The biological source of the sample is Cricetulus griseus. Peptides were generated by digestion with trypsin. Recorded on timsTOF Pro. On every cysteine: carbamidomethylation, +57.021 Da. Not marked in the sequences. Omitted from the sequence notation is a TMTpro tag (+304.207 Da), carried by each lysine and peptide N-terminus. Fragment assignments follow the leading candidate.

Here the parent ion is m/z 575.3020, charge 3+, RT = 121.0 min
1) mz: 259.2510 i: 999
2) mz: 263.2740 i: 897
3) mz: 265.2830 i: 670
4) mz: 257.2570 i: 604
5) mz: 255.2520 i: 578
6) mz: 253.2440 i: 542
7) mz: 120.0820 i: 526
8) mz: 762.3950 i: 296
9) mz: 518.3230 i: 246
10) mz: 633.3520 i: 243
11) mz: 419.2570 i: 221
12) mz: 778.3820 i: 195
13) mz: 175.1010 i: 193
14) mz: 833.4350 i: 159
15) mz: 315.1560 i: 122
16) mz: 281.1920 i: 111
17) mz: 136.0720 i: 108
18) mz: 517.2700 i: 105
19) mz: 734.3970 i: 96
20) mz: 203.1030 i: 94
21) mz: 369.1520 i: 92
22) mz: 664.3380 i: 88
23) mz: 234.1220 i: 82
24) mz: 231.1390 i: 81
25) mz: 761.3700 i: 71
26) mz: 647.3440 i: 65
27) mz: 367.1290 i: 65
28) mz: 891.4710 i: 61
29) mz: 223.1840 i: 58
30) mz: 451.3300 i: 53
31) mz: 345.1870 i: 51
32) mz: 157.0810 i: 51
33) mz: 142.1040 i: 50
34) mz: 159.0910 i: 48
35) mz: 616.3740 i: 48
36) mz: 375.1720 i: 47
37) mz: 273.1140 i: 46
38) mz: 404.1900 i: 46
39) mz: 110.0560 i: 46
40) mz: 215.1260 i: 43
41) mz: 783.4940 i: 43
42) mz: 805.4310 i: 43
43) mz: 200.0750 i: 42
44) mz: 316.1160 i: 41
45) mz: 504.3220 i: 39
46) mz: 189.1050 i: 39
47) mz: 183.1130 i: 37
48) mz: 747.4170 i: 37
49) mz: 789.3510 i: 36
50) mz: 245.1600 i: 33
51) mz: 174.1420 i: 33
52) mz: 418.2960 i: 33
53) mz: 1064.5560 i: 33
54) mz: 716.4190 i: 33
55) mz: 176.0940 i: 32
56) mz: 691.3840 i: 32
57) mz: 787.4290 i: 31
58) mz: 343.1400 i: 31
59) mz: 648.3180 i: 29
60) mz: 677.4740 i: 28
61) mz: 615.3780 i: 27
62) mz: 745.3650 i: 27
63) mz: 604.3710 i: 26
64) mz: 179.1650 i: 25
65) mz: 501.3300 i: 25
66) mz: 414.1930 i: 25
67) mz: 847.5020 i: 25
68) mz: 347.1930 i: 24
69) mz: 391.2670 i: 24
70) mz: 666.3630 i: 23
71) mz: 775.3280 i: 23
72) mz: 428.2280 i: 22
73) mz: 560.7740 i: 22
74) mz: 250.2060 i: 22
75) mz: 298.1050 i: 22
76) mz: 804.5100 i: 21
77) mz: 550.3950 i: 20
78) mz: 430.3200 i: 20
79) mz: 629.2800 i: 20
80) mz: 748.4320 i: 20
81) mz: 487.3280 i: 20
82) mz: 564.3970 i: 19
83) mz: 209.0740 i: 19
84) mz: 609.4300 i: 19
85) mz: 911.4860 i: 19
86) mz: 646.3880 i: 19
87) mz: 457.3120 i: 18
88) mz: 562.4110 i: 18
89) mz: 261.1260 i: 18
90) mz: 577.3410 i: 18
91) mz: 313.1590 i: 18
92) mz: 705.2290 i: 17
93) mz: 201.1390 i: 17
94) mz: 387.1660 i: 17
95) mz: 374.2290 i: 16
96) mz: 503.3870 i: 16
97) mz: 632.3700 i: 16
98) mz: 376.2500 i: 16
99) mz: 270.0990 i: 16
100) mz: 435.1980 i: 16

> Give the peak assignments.
404.1900 = y3+, 517.2700 = y4+, 664.3380 = y5+, 778.3820 = y6+, 891.4710 = y7+, 419.2570 = b1+, 518.3230 = b2+, 633.3520 = b3+, 762.3950 = b4+, 833.4350 = b5+, 273.1140 = y2-NH3+, 387.1660 = y3-NH3+, 761.3700 = y6-NH3+, 745.3650 = b4-NH3+, 391.2670 = a1+, 734.3970 = a4+, 805.4310 = a5+, 298.1050 = internal DEA-H2O, 316.1160 = internal DEA, 120.0820 = immonium F

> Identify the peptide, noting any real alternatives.
  NVDEAINFINDR: 99%

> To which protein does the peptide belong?
Aldehyde dehydrogenase (LOC100757658, A0A9J7GDZ1), residues 344 to 355; number of other genes with the same peptide: 1.

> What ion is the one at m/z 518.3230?
The m/z 518.3230 peak is b2+, meaning the first 2 residues (NV), charge 1+.